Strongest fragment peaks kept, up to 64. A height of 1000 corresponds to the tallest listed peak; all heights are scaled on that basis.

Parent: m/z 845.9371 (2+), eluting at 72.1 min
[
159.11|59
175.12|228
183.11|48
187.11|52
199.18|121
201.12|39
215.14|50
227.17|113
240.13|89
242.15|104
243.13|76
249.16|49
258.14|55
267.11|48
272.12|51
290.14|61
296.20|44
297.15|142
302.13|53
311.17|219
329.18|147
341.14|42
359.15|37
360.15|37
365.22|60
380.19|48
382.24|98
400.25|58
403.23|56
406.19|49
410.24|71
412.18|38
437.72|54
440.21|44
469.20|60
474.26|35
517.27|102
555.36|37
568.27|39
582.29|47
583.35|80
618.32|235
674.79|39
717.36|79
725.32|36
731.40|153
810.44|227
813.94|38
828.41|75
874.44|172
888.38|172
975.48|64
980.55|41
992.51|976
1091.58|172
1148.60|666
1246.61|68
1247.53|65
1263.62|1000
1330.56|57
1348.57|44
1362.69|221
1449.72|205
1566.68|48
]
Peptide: AGLSVDGVFNLTNIDR
Match probability: 0.99
Alternatives: none close
Calculated monoisotopic mass: 1689.8686 Da
Share of listed intensity explained: 68%
Backbone bonds with an ion: 12 of 15
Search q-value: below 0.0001
Order not fixed by the main ion series: A1-L3, F9-N10
Fragment ions:
- 175.12: y1 +R
- 290.14: y2 +D
- 403.23: y3 +I
- 517.27: y4 +N
- 618.32: y5 +T
- 731.40: y6 +L
- 992.51: y8 +FN
- 1091.58: y9 +V
- 1148.60: y10 +G
- 1263.62: y11 +D
- 1362.69: y12 +V
- 1449.72: y13 +S
- 242.15: b3 +AGL
- 329.18: b4 +S
- 975.48: y8-NH3
- 1246.61: y11-NH3
- 311.17: b4-H2O
- 410.24: b5-H2O
- 582.29: b7-H2O
- 159.11: int(SV-CO)
- 183.11: int(LS-H2O)
- 187.11: int(SV)
- 201.12: int(LS)
- 215.14: int(LT)
- 240.13: int(GLS-H2O)
- 258.14: int(GLS)
- 272.12: int(VDG)
- 302.13: int(SVD)
- 359.15: int(SVDG)

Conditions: Cleavage enzyme: trypsin. MS2 spectra: HCD, acquired on Orbitrap Fusion Lumos.